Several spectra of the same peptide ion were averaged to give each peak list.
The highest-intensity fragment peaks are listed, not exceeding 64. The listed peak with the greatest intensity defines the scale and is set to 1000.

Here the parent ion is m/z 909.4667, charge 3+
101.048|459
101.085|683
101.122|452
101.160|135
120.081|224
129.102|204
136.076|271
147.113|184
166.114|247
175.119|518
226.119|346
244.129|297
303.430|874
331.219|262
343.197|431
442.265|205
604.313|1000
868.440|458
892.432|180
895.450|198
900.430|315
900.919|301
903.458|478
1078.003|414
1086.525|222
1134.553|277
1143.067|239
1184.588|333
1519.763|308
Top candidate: GSVVVLGYTDRIGSDAYNQALSERR 90%
PTMs: none; Intensity explained: 57%; Residues the ladder does not order: G1-V3, G7-D10, R11-D15, A16-E23
Assigned peaks: 136.076 immonium Y, 166.114 y2²⁺, 175.119 y1, 226.119 b3-H2O, 244.129 b3, 331.219 y2, 343.197 b4, 442.265 b5, 604.313 y10²⁺, 868.440 y15²⁺, 903.458 precursor-H2O³⁺, 1078.003 y19-NH3²⁺, 1086.525 y19²⁺, 1134.553 y20-NH3²⁺, 1143.067 y20²⁺, 1519.763 b15

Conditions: organism=Escherichia coli. The fragments were produced by HCD.